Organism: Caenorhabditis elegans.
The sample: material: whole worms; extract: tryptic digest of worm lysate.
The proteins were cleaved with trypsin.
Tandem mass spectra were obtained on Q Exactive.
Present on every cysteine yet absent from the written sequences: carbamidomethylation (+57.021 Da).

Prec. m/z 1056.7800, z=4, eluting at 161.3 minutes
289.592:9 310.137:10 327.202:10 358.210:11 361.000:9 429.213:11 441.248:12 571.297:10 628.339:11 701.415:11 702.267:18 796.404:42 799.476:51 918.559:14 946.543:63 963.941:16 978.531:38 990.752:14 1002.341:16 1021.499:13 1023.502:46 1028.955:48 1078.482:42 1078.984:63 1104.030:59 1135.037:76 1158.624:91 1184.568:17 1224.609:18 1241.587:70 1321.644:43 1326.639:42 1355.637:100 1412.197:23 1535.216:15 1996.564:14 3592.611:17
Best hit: YLRPVAVFPDPFLGGLNVLVMCDTLDHEMKPTATNHR
Reliability: 0.90
Calculated mass: 4223.1118 Da; Precursor mass error: -5.0 ppm; Intensity explained: 63%; Bond coverage: 12 of 36; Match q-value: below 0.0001; Observed mass: 4223.091 Da; Order not shown by the fragments: Y1-V7, P9-D10, F12-G14, G15-L16, N17-V18, M21-D26, E28-K30, P31-R37
Labelled peaks: 796.404 (y7), 1184.568 (y10), 1321.644 (y11), 1028.955 (y17 2+), 1078.482 (y18 2+), 1135.037 (y19 2+), 1241.587 (y21 2+), 1326.639 (y23 2+), 799.476 (b7), 946.543 (b8), 1158.624 (b10), 628.339 (b11 2+), 978.531 (b18 2+), 571.297 (b10-NH3 2+), 310.137 (internal PDP), 327.202 (internal LNV), 358.210 (internal PFL), 1078.984 (y18 2+ isotope)